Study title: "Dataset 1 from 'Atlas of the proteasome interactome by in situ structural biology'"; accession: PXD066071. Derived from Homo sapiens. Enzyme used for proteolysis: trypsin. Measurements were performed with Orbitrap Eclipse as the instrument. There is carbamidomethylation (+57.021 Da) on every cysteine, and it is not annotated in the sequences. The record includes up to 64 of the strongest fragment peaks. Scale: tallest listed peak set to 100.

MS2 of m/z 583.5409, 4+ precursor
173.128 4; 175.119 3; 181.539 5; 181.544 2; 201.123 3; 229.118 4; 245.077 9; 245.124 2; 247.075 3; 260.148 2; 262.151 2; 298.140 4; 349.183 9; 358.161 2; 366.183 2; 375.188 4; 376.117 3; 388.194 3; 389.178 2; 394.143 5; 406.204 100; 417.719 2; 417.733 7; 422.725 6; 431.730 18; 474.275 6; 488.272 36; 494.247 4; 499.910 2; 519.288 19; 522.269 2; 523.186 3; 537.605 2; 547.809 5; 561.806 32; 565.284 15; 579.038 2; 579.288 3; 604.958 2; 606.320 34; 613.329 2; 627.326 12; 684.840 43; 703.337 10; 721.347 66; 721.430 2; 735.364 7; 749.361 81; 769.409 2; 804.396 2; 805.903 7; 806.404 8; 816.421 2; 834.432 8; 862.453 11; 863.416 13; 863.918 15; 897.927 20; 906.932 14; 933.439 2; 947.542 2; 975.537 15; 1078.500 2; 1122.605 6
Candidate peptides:
1. AREHAPSIIFMDEIDSIGSSR	confident, 99%
Chemical formula: C99H159N29O34S | Calculated mass: 2330.1325 Da | Error: +0.9 ppm | Share of listed intensity explained: 82% | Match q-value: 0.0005 | From protein: 26S proteasome regulatory subunit 8 (PSMC5, P62195) | Protein positions: 238-258 | Species: Homo sapiens | Residues whose order the peaks leave open: A1-H4, P6-S7
Marked peaks: 406.204: y4, 721.347: y7, 684.840: b12++, 488.272: b9++, 606.320: y6, 561.806: b10++, 897.927: b16-H2O++, 519.288: y5, 431.730: b8++, 975.537: b9, 565.284: b5, 863.918: b15++ isotope, 906.932: b16++, 863.416: b15++, 627.326: b11++, 862.453: b8, 703.337: y7-H2O, 245.077: DE internal, 349.183: y3, 806.404: b14++ isotope, 834.432: y8, 805.903: b14++, 1122.605: b10, 422.725: b8-H2O++, 394.143: FMD internal, 173.128: SI-CO internal, 229.118: ID internal, 494.247: b4, 375.188: b7++, 376.117: MDE internal, 523.186: FMDE internal, 579.288: precursor-NH3++++, 247.075: MD internal, 388.194: y4-H2O, 201.123: SI internal, 175.119: y1, 499.910: b13+++, 389.178: y4-NH3, 579.038: precursor-H2O++++, 947.542: a9, 262.151: y2, 604.958: b16+++, 1078.500: y10, 537.605: b14+++, 366.183: b7-H2O++, 417.719: y8++, 816.421: y8-H2O, 358.161: DEI internal, 260.148: y5++, 245.124: y2-NH3